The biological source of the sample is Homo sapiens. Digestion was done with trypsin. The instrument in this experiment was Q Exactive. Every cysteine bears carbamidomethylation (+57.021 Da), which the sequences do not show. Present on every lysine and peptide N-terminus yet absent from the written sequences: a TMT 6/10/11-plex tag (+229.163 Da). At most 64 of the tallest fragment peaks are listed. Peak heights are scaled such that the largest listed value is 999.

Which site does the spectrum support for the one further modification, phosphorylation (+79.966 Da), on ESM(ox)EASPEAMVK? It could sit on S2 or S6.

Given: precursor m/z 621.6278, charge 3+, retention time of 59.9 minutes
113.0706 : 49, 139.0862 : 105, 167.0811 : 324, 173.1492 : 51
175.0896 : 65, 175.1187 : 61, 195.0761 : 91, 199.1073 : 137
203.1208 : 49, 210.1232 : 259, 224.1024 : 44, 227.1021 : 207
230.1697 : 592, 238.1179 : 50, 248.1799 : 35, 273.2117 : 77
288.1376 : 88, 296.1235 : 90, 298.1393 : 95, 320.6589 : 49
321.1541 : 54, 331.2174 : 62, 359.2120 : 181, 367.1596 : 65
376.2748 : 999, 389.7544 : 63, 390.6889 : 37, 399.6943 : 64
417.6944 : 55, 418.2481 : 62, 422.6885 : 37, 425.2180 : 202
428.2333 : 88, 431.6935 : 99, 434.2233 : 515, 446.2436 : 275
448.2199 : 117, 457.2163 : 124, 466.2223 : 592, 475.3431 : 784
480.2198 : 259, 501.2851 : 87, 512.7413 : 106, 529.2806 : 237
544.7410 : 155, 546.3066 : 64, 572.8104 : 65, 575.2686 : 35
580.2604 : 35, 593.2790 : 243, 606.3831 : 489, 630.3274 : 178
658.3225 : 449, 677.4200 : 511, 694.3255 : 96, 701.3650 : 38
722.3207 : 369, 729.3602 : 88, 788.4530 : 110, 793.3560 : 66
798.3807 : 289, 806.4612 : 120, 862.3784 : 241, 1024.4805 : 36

Modification site S6, peptide ESM(ox)EAS(ph)PEAMVK. Modification at S6 explains b2 at 446.2436, b3 at 593.2790 and b4 at 722.3207; modification at S2 does not.

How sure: high, 99%
Fragment ions: {"int. PE-CO": 199.1073, "int. PE": 227.1021, "cleaved tag": 230.1697, "int. PEA": 298.1393, "a1": 331.2174, "b1": 359.2120, "y1": 376.2748, "a2": 418.2481, "b2-H2O": 428.2333, "b2": 446.2436, "y2": 475.3431, "b3-CH4SO": 529.2806, "b3-H2O": 575.2686, "b3": 593.2790, "y3": 606.3831, "b4-CH4SO": 658.3225, "y4": 677.4200, "a4": 694.3255, "b4": 722.3207, "b5-CH4SO": 729.3602, "y5-H2O": 788.4530, "b5": 793.3560, "y5": 806.4612, "b6-H3PO4": 862.3784}